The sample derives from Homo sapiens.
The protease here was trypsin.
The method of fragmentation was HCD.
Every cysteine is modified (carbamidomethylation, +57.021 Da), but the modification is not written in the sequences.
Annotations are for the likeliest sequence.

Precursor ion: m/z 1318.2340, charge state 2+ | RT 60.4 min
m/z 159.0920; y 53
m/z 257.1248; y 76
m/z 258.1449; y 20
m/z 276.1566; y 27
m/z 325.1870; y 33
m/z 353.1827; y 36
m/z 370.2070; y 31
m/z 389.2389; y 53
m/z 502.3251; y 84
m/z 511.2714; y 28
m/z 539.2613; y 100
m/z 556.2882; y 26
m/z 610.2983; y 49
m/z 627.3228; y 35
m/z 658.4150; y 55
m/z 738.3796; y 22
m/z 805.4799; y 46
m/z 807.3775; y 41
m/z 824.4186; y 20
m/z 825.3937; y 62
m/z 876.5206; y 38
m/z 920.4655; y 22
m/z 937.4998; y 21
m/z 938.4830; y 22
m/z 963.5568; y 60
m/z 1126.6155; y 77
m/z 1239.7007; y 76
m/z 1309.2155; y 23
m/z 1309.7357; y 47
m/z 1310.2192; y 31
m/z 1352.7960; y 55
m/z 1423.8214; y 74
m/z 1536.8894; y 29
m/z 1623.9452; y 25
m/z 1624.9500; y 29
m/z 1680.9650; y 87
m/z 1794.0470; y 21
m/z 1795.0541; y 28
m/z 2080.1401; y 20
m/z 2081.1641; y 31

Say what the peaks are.
  276.1566 y2+ +EK
  389.2389 y3+ +I
  502.3251 y4+ +I
  658.4150 y6+ +GV
  805.4799 y7+ +F
  876.5206 y8+ +A
  963.5568 y9+ +S
  1126.6155 y10+ +Y
  1239.7007 y11+ +L
  1352.7960 y12+ +L
  1423.8214 y13+ +A
  1536.8894 y14+ +L
  1623.9452 y15+ +S
  1680.9650 y16+ +G
  1794.0470 y17+ +L
  2080.1401 y20+ +ANT
  257.1248 b3+ +QGA
  370.2070 b4+ +L
  556.2882 b5+ +W
  627.3228 b6+ +A
  258.1449 y2-H2O+
  353.1827 b4-NH3+
  539.2613 b5-NH3+
  610.2983 b6-NH3+
  824.4186 b8-H2O+
  825.3937 b8-NH3+
  937.4998 b9-H2O+
  938.4830 b9-NH3+
  1309.2155 p-H2O++
  1309.7357 p-NH3++
  159.0920 W immonium
  1624.9500 y15+ isotope
  1795.0541 y17+ isotope

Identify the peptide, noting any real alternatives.
QGALWANTLGSLALLYSAFGVIIEK
Confidence: confident
Other possibilities: n/a

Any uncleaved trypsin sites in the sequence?
Missed cleavages: none.

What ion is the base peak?
It is b5-NH3+ at m/z 539.2613: the first 5 residues (QGALW), charge 1+ after loss of ammonia.

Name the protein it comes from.
Mitochondrial import inner membrane translocase subunit Tim23B (TIMM23B, Q5SRD1), residues 123 to 147 (shared; other genes: 1).

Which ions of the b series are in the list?
b3, b4, b5 and b6.